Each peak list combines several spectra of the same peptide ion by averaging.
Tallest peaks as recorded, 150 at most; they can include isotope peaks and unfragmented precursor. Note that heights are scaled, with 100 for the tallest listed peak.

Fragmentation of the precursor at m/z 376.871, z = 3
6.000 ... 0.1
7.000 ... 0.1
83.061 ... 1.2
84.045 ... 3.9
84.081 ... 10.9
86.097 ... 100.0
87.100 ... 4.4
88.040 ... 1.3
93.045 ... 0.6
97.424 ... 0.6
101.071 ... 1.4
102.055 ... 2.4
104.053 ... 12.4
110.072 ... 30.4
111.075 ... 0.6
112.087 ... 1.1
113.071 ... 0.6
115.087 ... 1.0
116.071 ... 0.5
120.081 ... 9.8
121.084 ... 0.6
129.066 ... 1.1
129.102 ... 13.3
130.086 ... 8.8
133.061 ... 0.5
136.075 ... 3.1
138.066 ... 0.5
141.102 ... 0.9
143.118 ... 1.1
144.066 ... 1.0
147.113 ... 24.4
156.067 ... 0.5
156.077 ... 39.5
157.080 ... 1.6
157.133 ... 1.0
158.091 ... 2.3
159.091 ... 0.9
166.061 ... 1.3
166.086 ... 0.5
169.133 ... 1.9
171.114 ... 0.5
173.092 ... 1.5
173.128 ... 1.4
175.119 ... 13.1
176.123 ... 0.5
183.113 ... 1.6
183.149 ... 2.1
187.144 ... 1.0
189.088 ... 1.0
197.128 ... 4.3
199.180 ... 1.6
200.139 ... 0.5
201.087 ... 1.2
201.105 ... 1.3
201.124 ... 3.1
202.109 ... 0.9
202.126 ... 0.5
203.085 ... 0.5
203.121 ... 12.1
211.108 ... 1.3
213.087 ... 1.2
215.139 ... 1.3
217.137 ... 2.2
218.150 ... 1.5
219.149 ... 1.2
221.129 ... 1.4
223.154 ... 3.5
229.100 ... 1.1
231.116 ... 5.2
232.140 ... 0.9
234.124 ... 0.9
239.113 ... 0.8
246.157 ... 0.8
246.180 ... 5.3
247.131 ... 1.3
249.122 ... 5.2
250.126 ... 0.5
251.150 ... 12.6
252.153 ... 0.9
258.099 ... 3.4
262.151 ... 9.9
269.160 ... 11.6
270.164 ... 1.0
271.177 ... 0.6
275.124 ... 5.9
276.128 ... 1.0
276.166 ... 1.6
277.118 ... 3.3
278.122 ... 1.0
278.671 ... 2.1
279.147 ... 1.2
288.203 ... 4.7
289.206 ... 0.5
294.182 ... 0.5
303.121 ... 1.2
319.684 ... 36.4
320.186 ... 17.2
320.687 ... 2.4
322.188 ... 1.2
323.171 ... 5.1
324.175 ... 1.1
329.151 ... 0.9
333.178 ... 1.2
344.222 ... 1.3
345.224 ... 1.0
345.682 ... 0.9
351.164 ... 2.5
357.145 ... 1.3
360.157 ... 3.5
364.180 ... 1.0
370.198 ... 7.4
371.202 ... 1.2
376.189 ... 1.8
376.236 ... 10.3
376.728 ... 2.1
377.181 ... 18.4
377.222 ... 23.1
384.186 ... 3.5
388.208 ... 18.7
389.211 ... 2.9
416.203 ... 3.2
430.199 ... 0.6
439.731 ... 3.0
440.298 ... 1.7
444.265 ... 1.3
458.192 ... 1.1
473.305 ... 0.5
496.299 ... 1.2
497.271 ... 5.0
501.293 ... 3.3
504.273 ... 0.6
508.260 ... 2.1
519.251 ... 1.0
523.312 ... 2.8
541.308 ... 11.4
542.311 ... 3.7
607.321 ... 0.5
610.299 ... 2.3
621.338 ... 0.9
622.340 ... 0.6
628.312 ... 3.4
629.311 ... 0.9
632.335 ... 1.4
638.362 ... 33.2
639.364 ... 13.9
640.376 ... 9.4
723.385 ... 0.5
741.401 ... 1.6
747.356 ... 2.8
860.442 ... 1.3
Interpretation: LHHIMLDIH
Posterior probability: 0.99
Mods: none; Formula: C51H81N15O12S; Monoisotopic mass: 1127.5910 Da; From protein: NADP-specific glutamate dehydrogenase (gdhA, P00370); Residues: 402-410
Peak identities: 86.097 immonium L/I; 156.077 y1; 110.072 immonium H; 388.208 b3; 251.150 b2; 104.053 immonium M; 269.160 y2; 370.198 b3-H2O; 275.124 int HH; 497.271 y4; 87.100 immonium L/I M+1; 360.157 int MLD; 384.186 y3; 223.154 a2; 628.312 y5; 501.293 b4; 439.731 y7²⁺; 389.211 b3 M+1; 610.299 y5-H2O; 508.260 y8²⁺; 741.401 y6; 157.080 y1 M+1; 632.335 b5; 88.040 immonium D; 247.131 int HH-CO; 860.442 b7; 371.202 b3-H2O M+1; 276.128 int HH M+1; 519.251 int HHIM; 270.164 y2 M+1; 252.153 b2 M+1; 629.311 y5 M+1; 111.075 immonium H M+1; 473.305 a4; 723.385 y6-H2O; 138.066 y1-H2O

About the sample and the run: The sample analysed here came from Escherichia coli. Ion dissociation was performed by HCD.